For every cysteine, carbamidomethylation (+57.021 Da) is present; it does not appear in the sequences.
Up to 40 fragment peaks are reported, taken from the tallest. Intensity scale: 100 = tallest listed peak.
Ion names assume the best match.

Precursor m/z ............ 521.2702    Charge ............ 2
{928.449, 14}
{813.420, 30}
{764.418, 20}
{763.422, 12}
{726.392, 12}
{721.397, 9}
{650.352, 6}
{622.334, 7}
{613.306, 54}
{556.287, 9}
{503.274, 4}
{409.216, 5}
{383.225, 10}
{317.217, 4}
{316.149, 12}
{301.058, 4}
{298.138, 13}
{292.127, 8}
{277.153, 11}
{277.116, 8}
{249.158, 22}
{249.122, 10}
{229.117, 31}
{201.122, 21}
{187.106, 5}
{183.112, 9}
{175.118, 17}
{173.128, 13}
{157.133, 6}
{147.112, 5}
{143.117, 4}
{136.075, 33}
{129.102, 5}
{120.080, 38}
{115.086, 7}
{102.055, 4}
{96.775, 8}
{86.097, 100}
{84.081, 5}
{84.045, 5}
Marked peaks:
  175.12 y1
  409.22 y3
  556.29 y4
  613.31 y5
  726.39 y6
  813.42 y7
  928.45 y8
  229.12 b2
  316.15 b3
  298.14 b3-H2O
  201.12 a2
  292.13 internal-GFS
  86.10 L/I immonium
  120.08 F immonium
Matches: {"LDSLGFSFR": "99%"}
Mods: none
Calculated monoisotopic mass: 1040.5291 Da
Precursor mass error: -3.1 ppm
Share of listed intensity explained: 61%
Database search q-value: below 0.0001
Neutral mass: 1040.526 Da
Residues whose order the peaks leave open: S7-F8

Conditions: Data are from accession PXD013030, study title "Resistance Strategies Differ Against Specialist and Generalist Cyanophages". Sample details: organism: Synechococcus; treatment: cyanophage infection. Enzyme: trypsin. The fragmentation method was HCD, and the measurements were made on Q Exactive.